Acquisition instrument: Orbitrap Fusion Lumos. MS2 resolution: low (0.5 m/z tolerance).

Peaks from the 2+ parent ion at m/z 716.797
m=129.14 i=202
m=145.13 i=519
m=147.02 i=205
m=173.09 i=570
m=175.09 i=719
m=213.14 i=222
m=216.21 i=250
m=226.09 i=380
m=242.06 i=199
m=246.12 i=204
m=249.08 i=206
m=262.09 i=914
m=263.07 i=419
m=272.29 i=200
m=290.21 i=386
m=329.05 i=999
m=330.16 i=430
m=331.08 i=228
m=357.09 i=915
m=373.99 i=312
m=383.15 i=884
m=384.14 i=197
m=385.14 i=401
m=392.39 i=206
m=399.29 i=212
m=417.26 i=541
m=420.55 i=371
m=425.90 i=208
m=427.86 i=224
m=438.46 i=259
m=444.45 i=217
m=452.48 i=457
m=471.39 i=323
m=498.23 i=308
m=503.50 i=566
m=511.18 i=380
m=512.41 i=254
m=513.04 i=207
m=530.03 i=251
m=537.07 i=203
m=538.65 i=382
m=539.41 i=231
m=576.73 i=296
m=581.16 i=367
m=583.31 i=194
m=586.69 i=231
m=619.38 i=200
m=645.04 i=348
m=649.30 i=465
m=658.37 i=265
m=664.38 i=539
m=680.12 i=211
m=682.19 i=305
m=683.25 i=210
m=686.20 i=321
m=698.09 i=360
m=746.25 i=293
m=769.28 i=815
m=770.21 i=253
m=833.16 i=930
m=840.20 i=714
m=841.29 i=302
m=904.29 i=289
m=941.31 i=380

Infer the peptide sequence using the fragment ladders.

For the precursor at m/z 716.797 in charge state 2+, the neutral mass is 1431.579 Da.

y ions, from the C-terminus, starting at water plus a proton (19.018):
y1 175.09: +156.07 = R
y2 246.12: +71.03 = A
y3 383.15: +137.03 = H
y4 498.23: +115.08 = D
y5 645.04: +146.81 = maybe F, or M(+15.99)
y6 746.25: +101.21 = T
y7 833.16: +86.91 = S
y8 904.29: +71.13 = A
From the last y ion to the intact peptide (MH+): 528.30 = a gap (residues unknown)

What the steps support is [528.30 Da]AST[146.81 Da]DHAR; they leave the rest open.

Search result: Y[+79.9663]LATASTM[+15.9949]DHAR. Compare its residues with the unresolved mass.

Y[+79.9663]LAT weighs 528.199, for the gap of 528.30.
M[+15.9949] weighs 147.035, for the gap of 146.81.
The whole peptide comes to 1431.585 Da, against 1431.579 measured.

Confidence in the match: high
Marked peaks:
mz,ion
175.09,y_1 +R
246.12,y_2 +A
383.15,y_3 +H
498.23,y_4 +D
645.04,y_5 +M[+15.9949]
746.25,y_6 +T
833.16,y_7 +S
417.26,y_7²⁺
904.29,y_8 +A
503.50,y_9²⁺ +T
538.65,y_10²⁺ +A
357.09,b_2 +Y[+79.9663]L
511.18,b_4-H2O
329.05,a_2
384.14,y_3 isotope